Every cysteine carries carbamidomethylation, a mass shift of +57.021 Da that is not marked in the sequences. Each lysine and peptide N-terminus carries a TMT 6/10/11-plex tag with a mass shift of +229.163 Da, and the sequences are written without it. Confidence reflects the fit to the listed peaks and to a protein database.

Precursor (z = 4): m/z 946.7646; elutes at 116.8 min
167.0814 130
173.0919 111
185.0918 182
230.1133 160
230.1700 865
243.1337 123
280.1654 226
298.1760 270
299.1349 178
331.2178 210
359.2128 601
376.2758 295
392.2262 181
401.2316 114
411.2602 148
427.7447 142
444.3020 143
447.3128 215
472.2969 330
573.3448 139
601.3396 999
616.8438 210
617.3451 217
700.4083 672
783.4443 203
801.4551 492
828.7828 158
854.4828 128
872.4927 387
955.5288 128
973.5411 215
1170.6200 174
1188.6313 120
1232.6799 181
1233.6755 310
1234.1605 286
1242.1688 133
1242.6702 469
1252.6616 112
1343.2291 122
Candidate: EIEVTATQSIPSLLLEETPRDGVSRQEEAK
Match probability: 90%
Modified residues: only the fixed ones
Formula: C157[13C]8H277N41[15N]2O57
Monoisotopic mass: 3783.0308 Da
Matched intensity: 80%
Precursor neutral mass: 3783.029 Da
Stretches of unproven order: Q8-S9, P11-D21, G22-E28
Ions assigned:
167.0814 130 internal-PS-18
173.0919 111 internal-TA
185.0918 182 internal-PS
230.1133 160 internal-TQ
230.1700 865 intact tag
243.1337 123 internal-IE
280.1654 226 y3-17^2
298.1760 270 internal-SIP
299.1349 178 ?
331.2178 210 a1
359.2128 601 b1
376.2758 295 y1
392.2262 181 ?
401.2316 114 ?
411.2602 148 internal-IPSL
427.7447 142 ?
444.3020 143 a2
447.3128 215 y2
472.2969 330 b2
573.3448 139 a3
601.3396 999 b3
616.8438 210 y9^2
617.3451 217 y9^2 13C
700.4083 672 b4
783.4443 203 b5-18
801.4551 492 b5
828.7828 158 ?
854.4828 128 b6-18
872.4927 387 b6
955.5288 128 b7-18
973.5411 215 b7
1170.6200 174 b9-18
1188.6313 120 b9
1232.6799 181 y9
1233.6755 310 ?
1234.1605 286 ?
1242.1688 133 y20^2
1242.6702 469 ?
1252.6616 112 ?
1343.2291 122 ?

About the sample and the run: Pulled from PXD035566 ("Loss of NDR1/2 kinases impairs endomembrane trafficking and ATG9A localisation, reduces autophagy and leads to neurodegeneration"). The sample originates from Mus musculus. Sample conditions: strain: C57BL/6J background; material: hippocampus; time: postnatal day 20; extract: total proteome (phospho-enrichment flow-through), high-pH reversed-phase fraction; tmt mix: 5 control and 5 Ndr1/2 double knockout hippocampi; fraction: high-pH fraction 4. Protease for the digest: trypsin. The measurements used Orbitrap Eclipse as the mass spectrometer and HCD for fragmentation.